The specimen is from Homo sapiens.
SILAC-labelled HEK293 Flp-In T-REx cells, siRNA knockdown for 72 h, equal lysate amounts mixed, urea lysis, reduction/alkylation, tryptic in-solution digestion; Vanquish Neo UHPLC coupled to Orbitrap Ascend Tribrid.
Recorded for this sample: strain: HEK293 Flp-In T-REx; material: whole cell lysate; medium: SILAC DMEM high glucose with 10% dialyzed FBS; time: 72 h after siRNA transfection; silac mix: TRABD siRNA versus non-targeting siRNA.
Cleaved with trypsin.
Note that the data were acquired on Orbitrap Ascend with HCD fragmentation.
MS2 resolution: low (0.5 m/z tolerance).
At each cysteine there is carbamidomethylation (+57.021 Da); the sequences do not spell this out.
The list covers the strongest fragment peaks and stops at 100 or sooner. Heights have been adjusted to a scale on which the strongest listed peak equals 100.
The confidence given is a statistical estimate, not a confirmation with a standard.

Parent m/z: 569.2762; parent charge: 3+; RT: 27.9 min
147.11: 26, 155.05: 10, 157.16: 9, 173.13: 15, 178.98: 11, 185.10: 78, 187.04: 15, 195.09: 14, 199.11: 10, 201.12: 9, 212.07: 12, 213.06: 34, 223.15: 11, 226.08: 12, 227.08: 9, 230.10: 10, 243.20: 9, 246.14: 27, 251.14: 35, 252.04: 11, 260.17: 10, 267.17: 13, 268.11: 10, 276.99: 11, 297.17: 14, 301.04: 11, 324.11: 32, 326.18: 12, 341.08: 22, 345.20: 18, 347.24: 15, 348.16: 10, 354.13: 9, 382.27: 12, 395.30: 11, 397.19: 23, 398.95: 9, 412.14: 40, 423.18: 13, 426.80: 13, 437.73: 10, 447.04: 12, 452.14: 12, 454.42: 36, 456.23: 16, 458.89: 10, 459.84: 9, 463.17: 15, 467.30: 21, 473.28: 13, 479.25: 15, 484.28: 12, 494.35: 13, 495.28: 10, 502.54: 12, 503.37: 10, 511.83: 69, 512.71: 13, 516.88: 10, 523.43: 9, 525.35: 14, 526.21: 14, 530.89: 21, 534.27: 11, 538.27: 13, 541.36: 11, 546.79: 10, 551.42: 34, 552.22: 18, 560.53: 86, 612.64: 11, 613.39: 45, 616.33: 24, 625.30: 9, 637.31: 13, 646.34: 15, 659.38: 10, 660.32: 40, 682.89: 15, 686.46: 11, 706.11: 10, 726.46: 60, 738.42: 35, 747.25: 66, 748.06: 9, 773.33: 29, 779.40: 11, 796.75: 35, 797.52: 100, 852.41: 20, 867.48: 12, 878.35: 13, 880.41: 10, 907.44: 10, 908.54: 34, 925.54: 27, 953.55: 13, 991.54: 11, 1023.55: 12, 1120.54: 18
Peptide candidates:
1. IVEDEPNK(+8.01)ICEADR(+10.01) [almost certain]
PTMs: a heavy SILAC label on K8 and a heavy SILAC label on R14
Formula: C57[13C]12H114N14[15N]6O27S
Calculated monoisotopic mass: 1704.8108 Da
Precursor error: -2.3 ppm
Explained intensity: 25%
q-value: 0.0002
Neutral mass: 1704.807 Da
Peaks accounted for: y1 185.10 | y5 660.32 | y6 773.33 | y8 1023.55 | y9 1120.54 | y9++ 560.53 | y10++ 625.30 | y11++ 682.89 | y12++ 747.25 | y13++ 796.75 | b2 213.06 | b8++ 467.30 | b2-H2O 195.09 | b3-H2O 324.11